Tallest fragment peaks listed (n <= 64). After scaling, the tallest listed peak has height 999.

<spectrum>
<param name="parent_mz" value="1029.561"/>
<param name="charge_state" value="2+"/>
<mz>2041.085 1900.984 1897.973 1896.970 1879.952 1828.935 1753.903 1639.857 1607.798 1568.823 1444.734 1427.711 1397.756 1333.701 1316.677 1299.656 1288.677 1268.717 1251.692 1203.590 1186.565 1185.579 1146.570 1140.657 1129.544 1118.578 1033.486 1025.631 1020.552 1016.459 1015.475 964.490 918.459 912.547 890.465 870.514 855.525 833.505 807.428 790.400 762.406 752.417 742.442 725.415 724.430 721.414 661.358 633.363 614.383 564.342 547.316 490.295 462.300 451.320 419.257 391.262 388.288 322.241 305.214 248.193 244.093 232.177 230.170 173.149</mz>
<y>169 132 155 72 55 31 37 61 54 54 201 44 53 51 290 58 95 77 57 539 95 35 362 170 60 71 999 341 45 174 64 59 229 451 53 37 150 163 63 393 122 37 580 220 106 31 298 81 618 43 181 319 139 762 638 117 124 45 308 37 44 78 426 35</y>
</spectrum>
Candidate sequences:
1. (tmtpro)-NAGNEQDLGIQYK(tmtpro) - 0.99
Modified residues: a TMTpro tag on the N-terminus and a TMTpro tag on K13
Molecular formula: C77[13C]14H146N20[15N]4O29
Monoisotopic mass: 2057.1039 Da
Intensity explained: 84%
Bond coverage: 12 of 12
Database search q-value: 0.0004
Protein match: Catenin alpha-1 (Ctnna1, P26231)
Organism: Mus musculus
Peaks accounted for:
244.09	internal NE
305.21	cleaved tag
391.26	a1
419.26	b1
451.32	y1
462.30	a2
490.30	b2
547.32	b3
614.38	y2
633.36	a4
661.36	b4
724.43	y3-H2O
725.42	y3-NH3
742.44	y3
762.41	a5
790.40	b5
855.53	y4
890.47	a6
912.55	y5
918.46	b6
1015.48	b7-H2O
1016.46	b7-NH3
1020.55	precursor-H2O^2
1025.63	y6
1033.49	b7
1118.58	a8
1129.54	b8-NH3
1140.66	y7
1146.57	b8
1185.58	b9-H2O
1186.57	b9-NH3
1203.59	b9
1251.69	y8-NH3
1268.72	y8
1288.68	a10
1299.66	b10-NH3
1316.68	b10
1397.76	y9
1427.71	b11-NH3
1444.73	b11
1568.82	y11
1607.80	b12
1639.86	y12

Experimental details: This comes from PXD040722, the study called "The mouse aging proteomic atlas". The sample is from Mus musculus. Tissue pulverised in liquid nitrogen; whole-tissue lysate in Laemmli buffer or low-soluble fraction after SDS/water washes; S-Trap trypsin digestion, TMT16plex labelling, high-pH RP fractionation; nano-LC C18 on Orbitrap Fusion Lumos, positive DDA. Experimental condition: strain: C57BL/6J; genotype: wild type; mixed in run: ages 6, 15, 24 and 30 months. The protease here was trypsin. Data acquired on Orbitrap Fusion Lumos.